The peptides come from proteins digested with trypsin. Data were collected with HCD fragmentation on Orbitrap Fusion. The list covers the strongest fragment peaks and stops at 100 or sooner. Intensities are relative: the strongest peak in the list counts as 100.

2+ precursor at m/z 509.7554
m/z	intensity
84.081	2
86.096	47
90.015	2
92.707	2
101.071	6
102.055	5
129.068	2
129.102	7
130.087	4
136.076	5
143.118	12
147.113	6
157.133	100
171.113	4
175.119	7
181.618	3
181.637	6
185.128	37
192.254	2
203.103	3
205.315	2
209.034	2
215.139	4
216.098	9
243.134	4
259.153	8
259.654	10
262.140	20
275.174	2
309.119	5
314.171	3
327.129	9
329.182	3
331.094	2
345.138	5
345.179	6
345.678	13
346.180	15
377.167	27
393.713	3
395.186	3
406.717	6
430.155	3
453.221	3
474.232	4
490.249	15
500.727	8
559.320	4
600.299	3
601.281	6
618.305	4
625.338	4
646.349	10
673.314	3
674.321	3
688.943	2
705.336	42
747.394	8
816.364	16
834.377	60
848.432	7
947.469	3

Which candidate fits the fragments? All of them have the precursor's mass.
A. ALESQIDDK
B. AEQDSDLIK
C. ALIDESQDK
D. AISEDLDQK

A, that is, ALESQIDDK.

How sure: 99%
Peaks accounted for: 84.08 -> immonium K-NH3, 86.10 -> immonium L/I, 101.07 -> immonium Q, 102.06 -> immonium E, 129.10 -> y1-H2O, 130.09 -> y1-NH3, 147.11 -> y1, 157.13 -> a2, 185.13 -> b2, 215.14 -> internal LE-CO, 216.10 -> internal SQ, 243.13 -> internal LE, 262.14 -> y2, 314.17 -> b3, 327.13 -> internal ESQ-H2O, 329.18 -> internal SQI, 345.14 -> internal ESQ, 377.17 -> y3, 474.23 -> y8²⁺, 490.25 -> y4, 600.30 -> y5-H2O, 601.28 -> y5-NH3, 618.31 -> y5, 705.34 -> y6, 816.36 -> y7-H2O, 834.38 -> y7, 947.47 -> y8